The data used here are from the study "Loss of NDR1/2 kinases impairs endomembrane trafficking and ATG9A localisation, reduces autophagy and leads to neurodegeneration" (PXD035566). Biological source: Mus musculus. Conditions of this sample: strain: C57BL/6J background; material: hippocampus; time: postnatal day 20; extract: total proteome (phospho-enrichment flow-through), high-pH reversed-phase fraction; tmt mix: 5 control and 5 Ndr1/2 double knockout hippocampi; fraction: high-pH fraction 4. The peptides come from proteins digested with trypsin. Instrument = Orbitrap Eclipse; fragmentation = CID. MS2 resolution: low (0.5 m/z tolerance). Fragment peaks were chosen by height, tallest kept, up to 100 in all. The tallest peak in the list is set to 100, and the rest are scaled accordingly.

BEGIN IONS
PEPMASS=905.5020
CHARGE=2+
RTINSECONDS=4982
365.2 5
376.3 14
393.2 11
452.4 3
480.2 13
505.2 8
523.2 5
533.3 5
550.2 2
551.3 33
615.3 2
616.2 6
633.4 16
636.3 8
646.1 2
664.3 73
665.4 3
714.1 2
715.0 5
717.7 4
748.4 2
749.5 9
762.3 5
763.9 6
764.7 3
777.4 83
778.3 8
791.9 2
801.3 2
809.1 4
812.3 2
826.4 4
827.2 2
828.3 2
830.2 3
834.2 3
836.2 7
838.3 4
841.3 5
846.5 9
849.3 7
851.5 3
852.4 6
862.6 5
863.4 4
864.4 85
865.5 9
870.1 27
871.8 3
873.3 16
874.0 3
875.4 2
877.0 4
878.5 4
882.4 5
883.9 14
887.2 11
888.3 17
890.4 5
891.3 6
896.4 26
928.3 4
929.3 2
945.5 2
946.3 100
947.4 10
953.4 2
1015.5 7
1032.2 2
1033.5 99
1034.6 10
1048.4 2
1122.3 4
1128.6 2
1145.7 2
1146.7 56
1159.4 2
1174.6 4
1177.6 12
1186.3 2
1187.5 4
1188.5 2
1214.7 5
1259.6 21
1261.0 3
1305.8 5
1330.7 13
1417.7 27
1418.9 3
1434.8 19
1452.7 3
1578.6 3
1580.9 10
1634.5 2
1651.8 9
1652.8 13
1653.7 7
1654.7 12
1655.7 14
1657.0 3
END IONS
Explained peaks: 365.2: a1, 376.3: y1, 393.2: b1, 452.4: a2, 480.2: b2, 505.2: y2, 523.2: a3, 533.3: b3-H2O, 551.3: b3, 615.3: y3-H2O, 633.4: y3, 636.3: a4, 664.3: b4, 665.4: b4 isotope, 749.5: a5, 762.3: y4, 777.4: b5, 778.3: b5 isotope, 846.5: b6-H2O, 849.3: y5, 864.4: b6, 865.5: b6 isotope, 896.4: precursor-H2O++, 946.3: y6, 947.4: y6 isotope, 1015.5: y7-H2O, 1033.5: y7, 1034.6: y7 isotope, 1128.6: y8-H2O, 1146.7: y8, 1177.6: b9, 1259.6: y9, 1305.8: b10, 1330.7: y10, 1417.7: y11, 1418.9: y11 isotope, 1434.8: b11
Possible identities:
#1 [TMT6plex]-YSALLSPSEQEK[TMT6plex] (secure)
Mods: a TMT 6/10/11-plex tag on the N-terminus and a TMT 6/10/11-plex tag on K12
Precursor mass error: -1.7 ppm
Bonds covered: 11 of 11
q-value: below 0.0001
From protein: Arf-GAP with coiled-coil, ANK repeat and PH domain-containing protein 2 (Acap2, Q6ZQK5)
Protein positions: 516-527
Precursor neutral mass: 1808.989 Da
Residues the ladder does not order: none